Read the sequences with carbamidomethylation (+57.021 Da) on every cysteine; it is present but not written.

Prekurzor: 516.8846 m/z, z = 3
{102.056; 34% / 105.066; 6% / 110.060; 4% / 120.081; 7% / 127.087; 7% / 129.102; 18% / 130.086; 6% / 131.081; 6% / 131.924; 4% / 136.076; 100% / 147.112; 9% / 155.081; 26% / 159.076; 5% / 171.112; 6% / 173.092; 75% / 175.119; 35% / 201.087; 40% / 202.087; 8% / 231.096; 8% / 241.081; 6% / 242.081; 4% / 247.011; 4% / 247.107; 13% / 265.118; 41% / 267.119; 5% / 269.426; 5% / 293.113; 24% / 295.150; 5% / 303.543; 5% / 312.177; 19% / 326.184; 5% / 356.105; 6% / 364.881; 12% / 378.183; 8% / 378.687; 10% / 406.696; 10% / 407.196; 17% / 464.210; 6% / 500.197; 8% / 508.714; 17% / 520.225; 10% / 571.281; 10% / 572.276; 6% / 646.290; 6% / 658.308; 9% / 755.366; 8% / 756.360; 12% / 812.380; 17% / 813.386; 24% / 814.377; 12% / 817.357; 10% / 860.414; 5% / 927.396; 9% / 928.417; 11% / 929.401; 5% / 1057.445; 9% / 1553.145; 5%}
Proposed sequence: AEYEEDGPSCVHR
How sure: secure
Modified residues: only the fixed ones
Formula: C63H93N19O25S
Calculated monoisotopic mass: 1547.6311 Da
Precursor error: +0.6 ppm
Matched intensity: 61%
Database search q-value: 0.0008
From protein: Actin-2 (H312_02253, A0A059F032)
Position in protein: 357-369
Neutral mass: 1547.632 Da
Peak annotations:
* 102.056 = imm E
* 127.087 = int(GP-CO)
* 136.076 = imm Y
* 155.081 = int(GP)
* 173.092 = a2
* 175.119 = y1
* 201.087 = b2
* 265.118 = int(EY-CO)
* 293.113 = int(EY)
* 295.150 = y2-NH3
* 312.177 = y2
* 378.183 = y6 2+
* 406.696 = y7 2+
* 464.210 = y8 2+
* 520.225 = y9-NH3 2+
* 571.281 = y4
* 658.308 = y5
* 755.366 = y6
* 812.380 = y7
* 927.396 = y8

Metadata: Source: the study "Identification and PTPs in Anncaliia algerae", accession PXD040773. Origin (species): Anncaliia algerae. Sample conditions: material: purified polar tubes from germinated spores; extract: total extract: 2.5% SDS with 100 mM DTT. The digest was prepared with trypsin. Mass spectrometer: Q Exactive HF. Fragmentation method: HCD.